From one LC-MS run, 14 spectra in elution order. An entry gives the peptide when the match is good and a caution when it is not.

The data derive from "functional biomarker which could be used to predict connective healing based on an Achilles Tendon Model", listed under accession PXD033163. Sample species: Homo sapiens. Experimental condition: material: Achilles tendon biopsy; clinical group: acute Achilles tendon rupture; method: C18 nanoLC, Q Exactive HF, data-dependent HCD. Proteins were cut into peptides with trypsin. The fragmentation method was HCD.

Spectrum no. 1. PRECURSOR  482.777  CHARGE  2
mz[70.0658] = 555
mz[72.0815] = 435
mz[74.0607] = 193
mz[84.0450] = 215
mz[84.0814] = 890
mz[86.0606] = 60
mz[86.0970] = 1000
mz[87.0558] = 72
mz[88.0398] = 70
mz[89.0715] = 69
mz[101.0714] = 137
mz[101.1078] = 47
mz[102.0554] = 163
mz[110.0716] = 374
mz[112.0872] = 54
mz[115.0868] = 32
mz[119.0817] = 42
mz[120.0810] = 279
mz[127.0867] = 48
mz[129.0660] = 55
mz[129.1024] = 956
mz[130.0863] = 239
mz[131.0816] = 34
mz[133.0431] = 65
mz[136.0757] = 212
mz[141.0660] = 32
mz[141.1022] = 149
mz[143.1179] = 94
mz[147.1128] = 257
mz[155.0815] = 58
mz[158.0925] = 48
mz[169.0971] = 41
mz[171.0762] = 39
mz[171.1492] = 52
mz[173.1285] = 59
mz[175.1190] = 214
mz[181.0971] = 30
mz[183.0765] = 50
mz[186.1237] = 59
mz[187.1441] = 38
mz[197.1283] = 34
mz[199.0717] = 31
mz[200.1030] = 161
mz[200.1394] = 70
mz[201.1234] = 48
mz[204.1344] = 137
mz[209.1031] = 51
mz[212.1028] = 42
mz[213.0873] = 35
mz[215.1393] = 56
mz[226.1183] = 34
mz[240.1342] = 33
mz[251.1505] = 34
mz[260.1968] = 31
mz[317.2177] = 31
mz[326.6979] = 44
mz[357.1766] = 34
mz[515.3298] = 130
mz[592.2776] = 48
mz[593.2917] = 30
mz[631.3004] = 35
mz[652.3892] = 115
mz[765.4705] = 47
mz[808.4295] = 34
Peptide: K[Carbamidomethyl]YNELLK, probability 10%; alternatively [Carbamidomethyl]-KYNELLK, probability 10%; alternatively TLRNKM[Oxidation]GK selected as M+1, probability 5%
Fragment assignments, taking the likeliest candidate: 147.1128 y1 | 260.1968 y2 | 592.2776 b4 | 129.1024 y1-H2O | 130.0863 y1-NH3 | 357.1766 internal NEL | 84.0450 imm. E-H2O | 84.0814 imm. K-NH3 | 86.0970 imm. L/I | 87.0558 imm. N | 101.1078 imm. K | 102.0554 imm. E | 136.0757 imm. Y

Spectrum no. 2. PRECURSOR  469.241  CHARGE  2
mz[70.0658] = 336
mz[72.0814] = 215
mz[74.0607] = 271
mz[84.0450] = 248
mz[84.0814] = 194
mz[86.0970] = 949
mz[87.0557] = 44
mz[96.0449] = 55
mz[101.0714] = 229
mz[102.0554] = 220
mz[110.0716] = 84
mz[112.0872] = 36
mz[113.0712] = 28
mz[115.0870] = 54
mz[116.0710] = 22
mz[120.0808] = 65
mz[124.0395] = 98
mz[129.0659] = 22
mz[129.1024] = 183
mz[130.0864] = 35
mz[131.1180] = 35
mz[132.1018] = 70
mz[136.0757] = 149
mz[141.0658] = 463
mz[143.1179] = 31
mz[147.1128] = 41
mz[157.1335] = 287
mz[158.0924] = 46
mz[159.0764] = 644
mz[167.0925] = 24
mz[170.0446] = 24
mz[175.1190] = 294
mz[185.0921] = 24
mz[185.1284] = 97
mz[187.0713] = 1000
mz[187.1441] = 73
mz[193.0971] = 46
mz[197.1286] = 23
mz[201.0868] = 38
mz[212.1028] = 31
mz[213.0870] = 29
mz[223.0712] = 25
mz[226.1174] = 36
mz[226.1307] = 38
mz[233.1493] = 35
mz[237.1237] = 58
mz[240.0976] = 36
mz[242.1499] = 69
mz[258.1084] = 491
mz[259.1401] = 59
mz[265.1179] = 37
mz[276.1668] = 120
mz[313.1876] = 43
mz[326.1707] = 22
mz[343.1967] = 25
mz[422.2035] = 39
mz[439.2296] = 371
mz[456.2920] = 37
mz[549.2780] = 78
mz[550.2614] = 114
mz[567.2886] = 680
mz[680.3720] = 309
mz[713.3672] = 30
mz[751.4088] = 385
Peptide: GEALQYTR, probability 99%
Calculated monoisotopic mass: 936.4665 Da | Organism: Homo sapiens
Fragment assignments: 175.1190 y1 | 276.1668 y2 | 439.2296 y3 | 567.2886 y4 | 680.3720 y5 | 751.4088 y6 | 187.0713 b2 | 258.1084 b3 | 158.0924 y1-NH3 | 259.1401 y2-NH3 | 422.2035 y3-NH3 | 549.2780 y4-H2O | 550.2614 y4-NH3 | 240.0976 b3-H2O | 159.0764 a2 | 157.1335 internal AL-CO | 185.1284 internal AL | 201.0868 internal EA | 237.1237 internal YT-CO | 242.1499 internal LQ | 265.1179 internal YT | 313.1876 internal ALQ | 74.0607 imm. T | 84.0450 imm. E-H2O | 86.0970 imm. L/I | 101.0714 imm. Q | 102.0554 imm. E | 112.0872 imm. R-NH3 | 136.0757 imm. Y

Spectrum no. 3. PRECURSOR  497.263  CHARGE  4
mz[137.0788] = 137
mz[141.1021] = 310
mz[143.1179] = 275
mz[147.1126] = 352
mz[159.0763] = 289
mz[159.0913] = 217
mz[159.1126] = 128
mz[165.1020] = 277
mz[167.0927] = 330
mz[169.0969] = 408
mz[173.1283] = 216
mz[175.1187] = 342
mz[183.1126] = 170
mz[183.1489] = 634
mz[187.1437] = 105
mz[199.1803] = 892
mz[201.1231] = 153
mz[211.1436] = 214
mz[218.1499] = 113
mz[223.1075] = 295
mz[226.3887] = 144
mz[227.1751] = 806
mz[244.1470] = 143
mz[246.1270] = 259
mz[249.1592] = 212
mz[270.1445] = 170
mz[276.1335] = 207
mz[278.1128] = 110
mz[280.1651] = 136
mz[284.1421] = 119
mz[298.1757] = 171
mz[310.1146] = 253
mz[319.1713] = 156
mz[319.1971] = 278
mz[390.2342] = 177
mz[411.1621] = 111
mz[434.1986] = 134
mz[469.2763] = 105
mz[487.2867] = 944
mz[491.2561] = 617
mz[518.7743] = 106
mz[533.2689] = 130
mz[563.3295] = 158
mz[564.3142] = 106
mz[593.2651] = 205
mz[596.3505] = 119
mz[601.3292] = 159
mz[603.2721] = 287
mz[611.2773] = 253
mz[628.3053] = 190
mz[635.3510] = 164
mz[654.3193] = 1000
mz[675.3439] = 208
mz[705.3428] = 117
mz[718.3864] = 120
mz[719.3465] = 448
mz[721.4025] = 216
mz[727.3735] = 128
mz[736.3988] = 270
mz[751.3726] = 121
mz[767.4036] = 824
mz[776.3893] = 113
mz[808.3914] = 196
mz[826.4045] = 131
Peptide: [Carbamidomethyl]-HDTSLKPISVSYNPATAK, probability 60%; alternatively H[Carbamidomethyl]DTSLKPISVSYNPATAK, probability 10%
Fragment assignments, taking the likeliest candidate: 147.1126 y1 | 218.1499 y2 | 319.1971 y3 | 390.2342 y4 | 487.2867 y5 | 244.1470 y5 2+ | 601.3292 y6 | 310.1146 b2 | 411.1621 b3 | 611.2773 b5 | 518.7743 b9 2+ | 201.1231 y2-NH3 | 469.2763 y5-H2O | 593.2651 b5-H2O | 167.0927 a1 | 270.1445 internal PAT | 280.1651 internal PIS-H2O | 298.1757 internal PIS

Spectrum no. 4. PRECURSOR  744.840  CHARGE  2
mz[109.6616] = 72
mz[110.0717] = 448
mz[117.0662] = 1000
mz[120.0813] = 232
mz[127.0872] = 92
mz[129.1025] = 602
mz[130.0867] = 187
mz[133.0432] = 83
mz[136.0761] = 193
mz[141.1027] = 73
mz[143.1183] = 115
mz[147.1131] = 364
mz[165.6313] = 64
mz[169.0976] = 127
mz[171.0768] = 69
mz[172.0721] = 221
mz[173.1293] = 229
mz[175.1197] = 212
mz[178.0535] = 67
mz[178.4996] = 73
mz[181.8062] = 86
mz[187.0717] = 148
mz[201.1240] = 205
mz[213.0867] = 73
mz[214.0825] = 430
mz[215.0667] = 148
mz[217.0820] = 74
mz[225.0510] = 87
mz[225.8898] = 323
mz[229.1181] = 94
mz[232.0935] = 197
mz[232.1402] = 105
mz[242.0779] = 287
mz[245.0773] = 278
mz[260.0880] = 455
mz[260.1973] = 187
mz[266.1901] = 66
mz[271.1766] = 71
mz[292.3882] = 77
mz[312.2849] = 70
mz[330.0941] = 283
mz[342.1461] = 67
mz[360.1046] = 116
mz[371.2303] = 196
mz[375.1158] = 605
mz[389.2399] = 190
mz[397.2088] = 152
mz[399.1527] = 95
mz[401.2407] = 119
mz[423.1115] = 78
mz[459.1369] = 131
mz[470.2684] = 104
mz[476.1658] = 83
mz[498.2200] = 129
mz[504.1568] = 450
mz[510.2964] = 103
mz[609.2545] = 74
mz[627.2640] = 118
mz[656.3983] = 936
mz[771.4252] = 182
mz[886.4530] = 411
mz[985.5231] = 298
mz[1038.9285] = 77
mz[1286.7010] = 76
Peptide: [Carbamidomethyl]-SDDEVDDPAVELK, probability 75%
Fragment assignments: 147.1131 y1 | 260.1973 y2 | 389.2399 y3 | 656.3983 y6 | 771.4252 y7 | 886.4530 y8 | 985.5231 y9 | 260.0880 b2 | 375.1158 b3 | 504.1568 b4 | 129.1025 y1-H2O | 130.0867 y1-NH3 | 371.2303 y3-H2O | 242.0779 b2-H2O | 117.0662 a1 | 232.0935 a2 | 476.1658 a4 | 141.1027 internal PA-CO | 169.0976 internal PA | 201.1240 internal EV-CO | 213.0867 internal DP | 217.0820 internal DE-CO | 229.1181 internal EV | 245.0773 internal DE | 360.1046 internal DDE | 397.2088 internal PAVE | 399.1527 internal DDPA | 510.2964 internal PAVEL

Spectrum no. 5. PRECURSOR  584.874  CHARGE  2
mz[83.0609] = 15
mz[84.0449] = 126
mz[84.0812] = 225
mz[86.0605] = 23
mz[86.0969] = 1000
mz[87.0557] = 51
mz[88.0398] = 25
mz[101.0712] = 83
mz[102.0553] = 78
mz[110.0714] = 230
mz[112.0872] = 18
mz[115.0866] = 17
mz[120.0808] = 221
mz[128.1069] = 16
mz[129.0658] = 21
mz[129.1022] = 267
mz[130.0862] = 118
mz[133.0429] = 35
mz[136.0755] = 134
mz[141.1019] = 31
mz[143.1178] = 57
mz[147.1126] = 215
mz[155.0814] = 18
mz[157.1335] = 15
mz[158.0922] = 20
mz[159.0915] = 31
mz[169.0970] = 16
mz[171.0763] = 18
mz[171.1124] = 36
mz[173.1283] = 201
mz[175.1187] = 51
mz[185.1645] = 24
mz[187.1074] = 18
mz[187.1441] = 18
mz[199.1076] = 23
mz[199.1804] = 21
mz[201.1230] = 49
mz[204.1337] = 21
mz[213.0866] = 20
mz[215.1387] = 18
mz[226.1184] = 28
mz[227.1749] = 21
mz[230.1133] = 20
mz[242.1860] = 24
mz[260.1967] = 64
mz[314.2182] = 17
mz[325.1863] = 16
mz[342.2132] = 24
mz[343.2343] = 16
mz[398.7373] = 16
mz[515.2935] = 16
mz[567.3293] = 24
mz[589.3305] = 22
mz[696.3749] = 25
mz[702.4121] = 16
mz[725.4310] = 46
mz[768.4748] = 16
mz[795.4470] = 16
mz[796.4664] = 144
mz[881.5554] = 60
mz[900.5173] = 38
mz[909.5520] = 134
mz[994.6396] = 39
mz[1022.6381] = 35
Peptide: RTGISPLALIK, probability 99%
Calculated monoisotopic mass: 1167.7339 Da | Organism: Homo sapiens
Fragment assignments: 147.1126 y1 | 260.1967 y2 | 515.2935 b5 | 725.4310 b7 | 796.4664 b8 | 398.7373 b8 2+ | 909.5520 b9 | 1022.6381 b10 | 129.1022 y1-H2O | 130.0862 y1-NH3 | 242.1860 y2-H2O | 768.4748 a8 | 881.5554 a9 | 994.6396 a10 | 143.1178 internal GI-CO | 171.1124 internal GI | 173.1283 internal IS-CO | 199.1804 internal LI-CO | 201.1230 internal IS | 227.1749 internal LI | 84.0812 imm. K-NH3 | 86.0969 imm. L/I | 112.0872 imm. R-NH3

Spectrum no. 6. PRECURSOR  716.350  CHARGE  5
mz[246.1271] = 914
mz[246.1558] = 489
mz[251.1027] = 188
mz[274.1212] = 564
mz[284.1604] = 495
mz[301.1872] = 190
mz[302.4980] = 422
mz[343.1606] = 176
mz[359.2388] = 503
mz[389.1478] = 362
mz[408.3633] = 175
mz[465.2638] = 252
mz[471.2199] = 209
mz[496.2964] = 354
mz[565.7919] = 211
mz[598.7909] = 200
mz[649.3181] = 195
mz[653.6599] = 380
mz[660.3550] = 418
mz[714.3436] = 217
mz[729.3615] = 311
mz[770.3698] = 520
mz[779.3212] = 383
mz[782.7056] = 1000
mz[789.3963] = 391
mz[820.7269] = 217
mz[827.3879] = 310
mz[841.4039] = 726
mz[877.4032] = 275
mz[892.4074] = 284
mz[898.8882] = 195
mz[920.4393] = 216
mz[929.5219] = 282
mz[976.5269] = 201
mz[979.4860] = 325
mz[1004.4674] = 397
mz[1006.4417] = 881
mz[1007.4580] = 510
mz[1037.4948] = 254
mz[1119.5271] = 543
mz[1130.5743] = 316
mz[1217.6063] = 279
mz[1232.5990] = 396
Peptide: NLNEKDYELLC[Carbamidomethyl]LDGTRK[Carbamidomethyl]PVEEYANC[Carbamidomethyl]HLAR, probability 30%; alternatively NLNEKDYELLC[Carbamidomethyl]LDGTRKPVE[Carbamidomethyl]EYANC[Carbamidomethyl]HLAR, probability 20%; alternatively NLNEKDYELLC[Carbamidomethyl]LDGTRKPVEE[Carbamidomethyl]YANC[Carbamidomethyl]HLAR, probability 20%
Fragment assignments, taking the likeliest candidate: 246.1558 y2 | 359.2388 y3 | 496.2964 y4 | 770.3698 y6 | 841.4039 y7 | 1004.4674 y8 | 979.4860 y16 2+ | 729.3615 y18 3+ | 782.7056 y19 3+ | 471.2199 b4 | 714.3436 b6 | 877.4032 b7 | 1006.4417 b8 | 1119.5271 b9 | 1232.5990 b10 | 246.1271 internal LC[Carbamidomethyl]-CO | 274.1212 internal LC[Carbamidomethyl] | 389.1478 internal C[Carbamidomethyl]LD

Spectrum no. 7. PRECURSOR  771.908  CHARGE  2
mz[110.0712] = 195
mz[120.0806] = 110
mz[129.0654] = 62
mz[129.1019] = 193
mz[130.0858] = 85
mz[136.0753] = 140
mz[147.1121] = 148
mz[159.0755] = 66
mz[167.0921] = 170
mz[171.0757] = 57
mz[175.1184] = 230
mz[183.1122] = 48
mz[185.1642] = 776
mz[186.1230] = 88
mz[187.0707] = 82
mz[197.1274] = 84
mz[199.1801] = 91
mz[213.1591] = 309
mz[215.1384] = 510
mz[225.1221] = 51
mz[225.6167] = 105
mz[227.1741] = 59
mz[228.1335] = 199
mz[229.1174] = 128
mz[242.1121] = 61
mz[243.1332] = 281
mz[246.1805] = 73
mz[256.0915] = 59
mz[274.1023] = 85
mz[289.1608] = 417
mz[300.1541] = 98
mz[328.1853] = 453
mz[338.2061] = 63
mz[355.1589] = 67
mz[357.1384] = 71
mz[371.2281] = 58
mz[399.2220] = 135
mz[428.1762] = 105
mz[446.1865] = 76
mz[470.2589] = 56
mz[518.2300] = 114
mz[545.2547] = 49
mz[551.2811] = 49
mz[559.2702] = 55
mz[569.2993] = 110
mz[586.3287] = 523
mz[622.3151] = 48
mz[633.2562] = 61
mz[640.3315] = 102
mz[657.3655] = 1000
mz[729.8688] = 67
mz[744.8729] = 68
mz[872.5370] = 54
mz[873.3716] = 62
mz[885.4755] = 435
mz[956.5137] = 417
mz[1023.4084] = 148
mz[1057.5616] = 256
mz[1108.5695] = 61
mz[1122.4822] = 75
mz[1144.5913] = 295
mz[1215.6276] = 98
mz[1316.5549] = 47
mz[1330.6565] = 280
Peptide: VIDASTAIDAPSNLR, probability 99%
Calculated monoisotopic mass: 1541.8049 Da | Organism: Homo sapiens
Fragment assignments: 175.1184 y1 | 586.3287 y5 | 657.3655 y6 | 885.4755 y8 | 956.5137 y9 | 1057.5616 y10 | 1144.5913 y11 | 1215.6276 y12 | 1330.6565 y13 | 213.1591 b2 | 328.1853 b3 | 399.2220 b4 | 640.3315 b7-H2O | 185.1642 a2 | 371.2281 a4 | 159.0755 internal AS | 187.0707 internal DA | 228.1335 internal NL | 229.1174 internal ID | 256.0915 internal DAS-H2O | 274.1023 internal DAS | 300.1541 internal IDA

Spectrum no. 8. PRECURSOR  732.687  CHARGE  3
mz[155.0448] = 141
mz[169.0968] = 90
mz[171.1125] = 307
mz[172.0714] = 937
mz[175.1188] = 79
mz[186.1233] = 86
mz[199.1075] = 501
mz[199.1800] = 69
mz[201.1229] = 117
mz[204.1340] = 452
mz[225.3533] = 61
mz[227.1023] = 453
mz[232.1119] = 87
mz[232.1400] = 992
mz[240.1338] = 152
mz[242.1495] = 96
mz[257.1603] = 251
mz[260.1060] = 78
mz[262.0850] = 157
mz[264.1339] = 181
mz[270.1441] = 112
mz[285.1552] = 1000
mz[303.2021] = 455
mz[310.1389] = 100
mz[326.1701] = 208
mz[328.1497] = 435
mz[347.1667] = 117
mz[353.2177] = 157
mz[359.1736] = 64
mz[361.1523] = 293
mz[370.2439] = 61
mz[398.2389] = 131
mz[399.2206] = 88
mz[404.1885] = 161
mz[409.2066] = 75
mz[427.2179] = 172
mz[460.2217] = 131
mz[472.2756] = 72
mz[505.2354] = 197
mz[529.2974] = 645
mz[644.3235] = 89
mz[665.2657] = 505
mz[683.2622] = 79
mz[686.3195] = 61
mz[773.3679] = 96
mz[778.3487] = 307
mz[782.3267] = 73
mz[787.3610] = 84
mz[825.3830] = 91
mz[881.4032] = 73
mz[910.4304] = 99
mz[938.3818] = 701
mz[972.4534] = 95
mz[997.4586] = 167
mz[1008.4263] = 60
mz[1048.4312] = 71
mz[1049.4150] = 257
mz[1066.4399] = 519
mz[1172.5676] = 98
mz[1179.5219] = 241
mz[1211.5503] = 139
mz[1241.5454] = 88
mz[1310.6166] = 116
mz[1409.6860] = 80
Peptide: no confident match

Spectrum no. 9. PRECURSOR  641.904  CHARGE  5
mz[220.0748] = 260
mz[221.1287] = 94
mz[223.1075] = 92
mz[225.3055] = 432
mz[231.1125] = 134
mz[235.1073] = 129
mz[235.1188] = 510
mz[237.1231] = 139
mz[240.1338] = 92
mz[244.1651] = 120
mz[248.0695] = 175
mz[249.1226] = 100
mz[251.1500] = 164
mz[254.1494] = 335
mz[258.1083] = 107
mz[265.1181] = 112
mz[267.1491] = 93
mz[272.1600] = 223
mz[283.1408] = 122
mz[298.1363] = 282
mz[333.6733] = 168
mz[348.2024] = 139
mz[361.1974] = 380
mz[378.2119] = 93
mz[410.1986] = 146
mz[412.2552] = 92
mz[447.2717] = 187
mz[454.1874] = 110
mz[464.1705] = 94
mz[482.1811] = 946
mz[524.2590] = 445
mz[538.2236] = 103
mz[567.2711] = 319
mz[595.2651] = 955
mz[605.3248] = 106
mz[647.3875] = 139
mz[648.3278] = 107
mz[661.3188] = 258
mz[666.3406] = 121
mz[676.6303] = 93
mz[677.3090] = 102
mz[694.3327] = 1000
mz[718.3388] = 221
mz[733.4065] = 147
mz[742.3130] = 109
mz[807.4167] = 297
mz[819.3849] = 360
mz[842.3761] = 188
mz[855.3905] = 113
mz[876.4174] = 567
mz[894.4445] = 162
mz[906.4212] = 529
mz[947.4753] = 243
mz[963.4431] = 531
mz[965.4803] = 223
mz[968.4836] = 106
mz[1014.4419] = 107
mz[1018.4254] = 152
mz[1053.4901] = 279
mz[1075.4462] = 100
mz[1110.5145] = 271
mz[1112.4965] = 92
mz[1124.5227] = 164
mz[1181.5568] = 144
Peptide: C[Carbamidomethyl]SPHLVLSALTSDNH[Carbamidomethyl]GATYAFSGTHYWR, probability 40%; alternatively C[Carbamidomethyl]SPHLVLSALTSDNHGATYAFSGTH[Carbamidomethyl]YWR, probability 15%; alternatively C[Carbamidomethyl]SPHLVLSALTSD[Carbamidomethyl]NHGATYAFSGTHYWR, probability 10%
Fragment assignments, taking the likeliest candidate: 361.1974 y2 | 524.2590 y3 | 661.3188 y4 | 819.3849 y6 | 410.1986 y6 2+ | 906.4212 y7 | 1053.4901 y8 | 1124.5227 y9 | 248.0695 b2 | 482.1811 b4 | 595.2651 b5 | 298.1363 b5 2+ | 694.3327 b6 | 807.4167 b7 | 894.4445 b8 | 965.4803 b9 | 718.3388 b20 3+ | 1112.4965 y19-NH3 2+ | 464.1705 b4-H2O | 947.4753 b9-H2O | 220.0748 a2 | 454.1874 a4 | 567.2711 a5 | 666.3406 a6 | 235.1073 internal YA | 235.1188 internal PH | 237.1231 internal TY-CO | 251.1500 internal HL | 254.1494 internal LSA-H2O | 265.1181 internal TY | 272.1600 internal LSA | 348.2024 internal PHL | 447.2717 internal PHLV | 647.3875 internal PHLVLS

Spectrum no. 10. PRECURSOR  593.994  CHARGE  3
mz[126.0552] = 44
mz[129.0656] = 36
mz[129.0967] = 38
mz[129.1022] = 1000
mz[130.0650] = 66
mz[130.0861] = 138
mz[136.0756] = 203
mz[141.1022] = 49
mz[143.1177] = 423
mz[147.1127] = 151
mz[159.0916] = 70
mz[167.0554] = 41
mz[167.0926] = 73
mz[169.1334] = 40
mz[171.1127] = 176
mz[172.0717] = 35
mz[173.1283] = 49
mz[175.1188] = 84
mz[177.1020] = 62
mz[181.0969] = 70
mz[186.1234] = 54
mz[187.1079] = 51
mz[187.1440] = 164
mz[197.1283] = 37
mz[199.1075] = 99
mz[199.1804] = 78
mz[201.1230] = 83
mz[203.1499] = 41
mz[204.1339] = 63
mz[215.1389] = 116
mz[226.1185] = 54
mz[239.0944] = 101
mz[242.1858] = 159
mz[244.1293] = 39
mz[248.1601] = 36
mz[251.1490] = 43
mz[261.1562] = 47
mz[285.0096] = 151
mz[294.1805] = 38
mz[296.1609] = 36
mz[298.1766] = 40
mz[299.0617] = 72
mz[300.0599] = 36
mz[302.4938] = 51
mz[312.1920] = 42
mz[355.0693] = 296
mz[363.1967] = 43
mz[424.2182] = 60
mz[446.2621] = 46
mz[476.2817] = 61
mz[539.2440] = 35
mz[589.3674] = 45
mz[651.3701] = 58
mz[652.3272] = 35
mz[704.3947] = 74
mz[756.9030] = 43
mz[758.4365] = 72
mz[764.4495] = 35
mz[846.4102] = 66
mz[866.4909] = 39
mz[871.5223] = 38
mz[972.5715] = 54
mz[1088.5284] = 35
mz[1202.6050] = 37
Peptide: GLPPTLLELH[Carbamidomethyl]LDYNK, probability 75%
Fragment assignments: 147.1127 y1 | 261.1562 y2 | 424.2182 y3 | 539.2440 y4 | 652.3272 y5 | 846.4102 y6 | 1088.5284 y8 | 756.9030 y12 2+ | 171.1127 b2 | 129.1022 y1-H2O | 130.0861 y1-NH3 | 244.1293 y2-NH3 | 143.1177 a2 | 294.1805 internal PTL-H2O | 296.1609 internal PPT | 312.1920 internal PTL | 651.3701 internal PPTLLE | 136.0756 imm. Y

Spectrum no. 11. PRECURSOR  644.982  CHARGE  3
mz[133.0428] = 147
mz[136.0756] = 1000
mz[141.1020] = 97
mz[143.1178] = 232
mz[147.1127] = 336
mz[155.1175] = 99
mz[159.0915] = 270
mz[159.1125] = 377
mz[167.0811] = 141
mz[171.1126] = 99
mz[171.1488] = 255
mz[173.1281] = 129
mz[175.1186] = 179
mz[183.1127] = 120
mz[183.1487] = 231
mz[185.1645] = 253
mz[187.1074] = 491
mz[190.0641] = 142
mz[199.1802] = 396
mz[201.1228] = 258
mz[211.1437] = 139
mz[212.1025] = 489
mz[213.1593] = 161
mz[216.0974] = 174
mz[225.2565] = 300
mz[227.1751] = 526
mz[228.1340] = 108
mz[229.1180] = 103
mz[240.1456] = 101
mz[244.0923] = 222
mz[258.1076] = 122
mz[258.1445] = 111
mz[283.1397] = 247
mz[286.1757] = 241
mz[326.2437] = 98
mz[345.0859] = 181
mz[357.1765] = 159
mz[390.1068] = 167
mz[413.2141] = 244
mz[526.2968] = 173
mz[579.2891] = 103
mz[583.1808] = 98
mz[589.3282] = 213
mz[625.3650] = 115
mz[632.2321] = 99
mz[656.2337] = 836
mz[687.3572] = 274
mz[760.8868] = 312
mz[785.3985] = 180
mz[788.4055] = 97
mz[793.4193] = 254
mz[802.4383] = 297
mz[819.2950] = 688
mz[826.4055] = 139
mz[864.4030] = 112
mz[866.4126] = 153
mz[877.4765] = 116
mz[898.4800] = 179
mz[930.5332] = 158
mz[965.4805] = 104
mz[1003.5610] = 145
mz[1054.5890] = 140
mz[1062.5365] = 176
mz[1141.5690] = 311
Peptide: [Carbamidomethyl]-C[Carbamidomethyl]GDLEEELKNVTNNLK, probability 30%; alternatively C[Carbamidomethyl]GD[Carbamidomethyl]LEEELKNVTNNLK, probability 5%
Fragment assignments, taking the likeliest candidate: 147.1127 y1 | 589.3282 y5 | 802.4383 y7 | 930.5332 y8 | 390.1068 b3 | 632.2321 b5 | 190.0641 a1 | 133.0428 imm. C(cam)

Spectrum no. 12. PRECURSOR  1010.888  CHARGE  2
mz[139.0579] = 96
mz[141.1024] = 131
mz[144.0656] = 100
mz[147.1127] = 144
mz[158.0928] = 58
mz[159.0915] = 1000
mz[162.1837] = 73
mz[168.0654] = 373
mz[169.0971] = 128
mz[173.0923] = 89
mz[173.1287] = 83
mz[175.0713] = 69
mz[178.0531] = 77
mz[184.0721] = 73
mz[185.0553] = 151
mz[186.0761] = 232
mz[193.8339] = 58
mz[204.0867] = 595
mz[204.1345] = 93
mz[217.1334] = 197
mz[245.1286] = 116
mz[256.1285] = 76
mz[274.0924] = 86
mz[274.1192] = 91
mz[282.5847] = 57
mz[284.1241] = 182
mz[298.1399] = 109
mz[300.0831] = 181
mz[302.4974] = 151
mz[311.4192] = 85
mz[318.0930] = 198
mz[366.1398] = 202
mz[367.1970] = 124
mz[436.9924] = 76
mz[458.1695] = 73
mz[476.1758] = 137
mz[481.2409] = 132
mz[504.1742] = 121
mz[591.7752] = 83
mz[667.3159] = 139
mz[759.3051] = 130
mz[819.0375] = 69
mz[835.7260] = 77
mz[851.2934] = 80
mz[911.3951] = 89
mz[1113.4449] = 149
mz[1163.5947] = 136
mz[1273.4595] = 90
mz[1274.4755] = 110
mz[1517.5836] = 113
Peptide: not identified

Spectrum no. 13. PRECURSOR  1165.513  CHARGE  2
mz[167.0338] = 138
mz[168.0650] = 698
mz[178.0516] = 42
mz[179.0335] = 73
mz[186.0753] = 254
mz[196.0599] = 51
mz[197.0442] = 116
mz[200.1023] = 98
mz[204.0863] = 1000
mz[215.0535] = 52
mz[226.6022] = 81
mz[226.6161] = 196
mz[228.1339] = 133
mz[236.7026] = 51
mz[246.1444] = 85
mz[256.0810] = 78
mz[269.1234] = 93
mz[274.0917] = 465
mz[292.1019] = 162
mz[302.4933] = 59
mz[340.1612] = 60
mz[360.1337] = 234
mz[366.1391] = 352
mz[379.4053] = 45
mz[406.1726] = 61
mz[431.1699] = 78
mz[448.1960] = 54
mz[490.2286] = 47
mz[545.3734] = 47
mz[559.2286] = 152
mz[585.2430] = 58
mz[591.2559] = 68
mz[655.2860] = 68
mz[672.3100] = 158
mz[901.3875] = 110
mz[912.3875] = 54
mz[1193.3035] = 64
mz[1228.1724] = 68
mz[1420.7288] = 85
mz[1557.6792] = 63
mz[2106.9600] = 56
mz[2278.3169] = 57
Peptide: [Carbamidomethyl]-AAC[Carbamidomethyl]AQLNDFLQEYGTQGC[Carbamidomethyl]QV, probability 75%
Fragment assignments: 246.1444 y2 | 406.1726 y3 | 591.2559 y5 | 912.3875 y8 | 200.1023 b2 | 360.1337 b3 | 431.1699 b4 | 559.2286 b5 | 672.3100 b6 | 901.3875 b8 | 228.1339 y2-H2O | 655.2860 b6-NH3

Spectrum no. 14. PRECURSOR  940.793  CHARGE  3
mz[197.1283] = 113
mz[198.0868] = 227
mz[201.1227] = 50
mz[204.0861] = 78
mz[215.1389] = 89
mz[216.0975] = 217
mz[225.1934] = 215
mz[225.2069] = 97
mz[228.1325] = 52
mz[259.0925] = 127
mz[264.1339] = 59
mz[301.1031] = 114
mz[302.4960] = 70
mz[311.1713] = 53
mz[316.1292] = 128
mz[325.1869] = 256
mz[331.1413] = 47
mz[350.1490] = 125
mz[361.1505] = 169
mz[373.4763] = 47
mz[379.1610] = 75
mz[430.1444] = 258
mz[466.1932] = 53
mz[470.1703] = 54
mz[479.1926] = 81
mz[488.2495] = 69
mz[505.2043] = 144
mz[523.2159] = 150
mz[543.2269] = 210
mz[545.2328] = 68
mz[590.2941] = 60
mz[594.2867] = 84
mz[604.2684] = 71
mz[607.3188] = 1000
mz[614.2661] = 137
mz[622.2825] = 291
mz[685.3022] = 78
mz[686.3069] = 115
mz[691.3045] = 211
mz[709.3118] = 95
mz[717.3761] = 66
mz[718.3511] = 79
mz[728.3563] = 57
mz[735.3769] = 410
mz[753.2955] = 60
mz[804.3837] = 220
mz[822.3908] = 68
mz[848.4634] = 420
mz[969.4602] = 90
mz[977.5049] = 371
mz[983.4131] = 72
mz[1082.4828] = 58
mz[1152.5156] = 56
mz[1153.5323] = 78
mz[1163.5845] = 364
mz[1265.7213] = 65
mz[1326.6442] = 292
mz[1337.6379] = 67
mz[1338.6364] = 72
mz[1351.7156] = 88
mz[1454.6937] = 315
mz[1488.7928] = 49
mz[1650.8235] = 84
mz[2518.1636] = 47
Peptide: [Carbamidomethyl]-ASYSGVSLFSNPVQYWEIQPSTFR, probability 70%
Fragment assignments: 607.3188 y5 | 735.3769 y6 | 848.4634 y7 | 977.5049 y8 | 1163.5845 y9 | 1326.6442 y10 | 1454.6937 y11 | 1650.8235 y13 | 216.0975 b2 | 379.1610 b3 | 466.1932 b4 | 523.2159 b5 | 622.2825 b6 | 709.3118 b7 | 822.3908 b8 | 969.4602 b9 | 590.2941 y5-NH3 | 718.3511 y6-NH3 | 1337.6379 y23-H2O 2+ | 198.0868 b2-H2O | 361.1505 b3-H2O | 505.2043 b5-H2O | 604.2684 b6-H2O | 691.3045 b7-H2O | 804.3837 b8-H2O | 594.2867 a6 | 197.1283 internal PV | 201.1227 internal SL | 228.1325 internal VQ | 311.1713 internal NPV | 316.1292 internal WE | 325.1869 internal PVQ | 350.1490 internal YW | 479.1926 internal YWE | 488.2495 internal PVQY